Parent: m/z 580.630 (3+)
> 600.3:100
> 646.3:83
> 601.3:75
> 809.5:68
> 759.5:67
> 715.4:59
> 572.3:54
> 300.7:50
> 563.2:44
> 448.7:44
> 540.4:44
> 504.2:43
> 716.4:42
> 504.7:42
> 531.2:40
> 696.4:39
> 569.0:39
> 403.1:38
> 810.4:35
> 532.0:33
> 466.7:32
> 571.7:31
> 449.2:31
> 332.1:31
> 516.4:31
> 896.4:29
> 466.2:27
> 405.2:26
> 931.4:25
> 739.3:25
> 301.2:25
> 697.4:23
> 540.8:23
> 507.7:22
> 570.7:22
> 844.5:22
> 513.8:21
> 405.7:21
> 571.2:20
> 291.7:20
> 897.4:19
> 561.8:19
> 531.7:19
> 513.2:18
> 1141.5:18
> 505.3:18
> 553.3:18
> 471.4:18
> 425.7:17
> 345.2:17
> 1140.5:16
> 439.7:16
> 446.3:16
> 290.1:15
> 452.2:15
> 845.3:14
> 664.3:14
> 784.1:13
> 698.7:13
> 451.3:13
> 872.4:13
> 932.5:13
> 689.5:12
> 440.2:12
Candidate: [+304.2071]-FEDLSEDPGTVAR
Certainty: 99%
Modified residues: a TMTpro tag on the N-terminus; Monoisotopic mass: 1738.8698 Da; Matched intensity: 38%; Cleavages seen: 8 of 12; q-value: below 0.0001; Source protein: Catalase (KY5_1531c, A0A291Q4C0); Species: Streptomyces formicae; Neutral mass: 1738.868 Da; Order not shown by the fragments: E2-D3, P8-G9, V11-R13
Peak identities:
345.2,y3 +VAR
446.3,y4 +T
600.3,y6 +PG
300.7,y6²⁺
715.4,y7 +D
844.5,y8 +E
931.4,y9 +S
466.7,y9²⁺
452.2,b1 +[+304.2071]-F
696.4,b3 +ED
809.5,b4 +L
896.4,b5 +S
513.2,b6²⁺ +E
1140.5,b7 +D
570.7,b7²⁺
698.7,b10²⁺ +PGT
504.2,b6-H2O²⁺
561.8,b7-H2O²⁺
689.5,b10-H2O²⁺
553.3,a2
697.4,b3 iso1
810.4,b4 iso1
845.3,y8 iso1
897.4,b5 iso1
932.5,y9 iso1

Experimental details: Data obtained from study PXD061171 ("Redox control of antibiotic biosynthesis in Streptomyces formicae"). The analysed material came from Streptomyces formicae. Digest: trypsin. Tandem mass spectra were obtained on Orbitrap Eclipse by means of CID fragmentation. Fragments were measured at unit resolution, so match them within 0.5 m/z.